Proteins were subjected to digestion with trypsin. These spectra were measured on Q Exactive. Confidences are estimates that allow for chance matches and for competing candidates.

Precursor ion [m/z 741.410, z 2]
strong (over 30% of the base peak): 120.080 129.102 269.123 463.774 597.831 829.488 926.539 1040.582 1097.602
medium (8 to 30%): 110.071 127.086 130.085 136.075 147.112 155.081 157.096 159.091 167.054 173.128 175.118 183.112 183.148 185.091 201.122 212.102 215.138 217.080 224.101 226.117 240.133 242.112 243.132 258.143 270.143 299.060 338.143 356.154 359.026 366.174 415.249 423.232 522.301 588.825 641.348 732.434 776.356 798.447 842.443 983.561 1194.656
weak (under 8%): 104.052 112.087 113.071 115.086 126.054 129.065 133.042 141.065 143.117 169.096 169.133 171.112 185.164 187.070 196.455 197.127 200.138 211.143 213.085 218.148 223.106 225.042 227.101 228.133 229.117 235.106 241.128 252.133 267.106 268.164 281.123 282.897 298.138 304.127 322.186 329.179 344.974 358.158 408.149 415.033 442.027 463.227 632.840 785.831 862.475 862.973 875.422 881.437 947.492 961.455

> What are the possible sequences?
1. LSSPGGGPPPIVTFR [firm]

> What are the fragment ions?
Imm-R-NH3 112.087 | Imm-F 120.080 | PG-CO internal 127.086 | PG internal 155.081 | SP-CO internal 157.096 | a2 173.128 | y1 175.118 | b2-H2O 183.112 | PI-CO internal 183.148 | SP internal 185.091 | b2 201.122 | PI internal 211.143 | PGG internal 212.102 | SPG-H2O internal 224.101 | SPG internal 242.112 | GPP internal 252.133 | PGGG internal 269.123 | b3-H2O 270.143 | y2 322.186 | PGGGP internal 366.174 | y7++ 415.249 | y3 423.232 | PGGGPP internal 463.227 | y8++ 463.774 | y4 522.301 | y12-H2O++ 588.825 | y12++ 597.831 | y13-NH3++ 632.840 | y13++ 641.348 | y6 732.434 | y7 829.488 | y8 926.539 | y9 983.561 | y10 1040.582 | y11 1097.602 | y12 1194.656

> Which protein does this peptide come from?
Alpha-2-macroglobulin domain-containing protein (LOC115568597, A0A671V1M2), residues 658 to 672.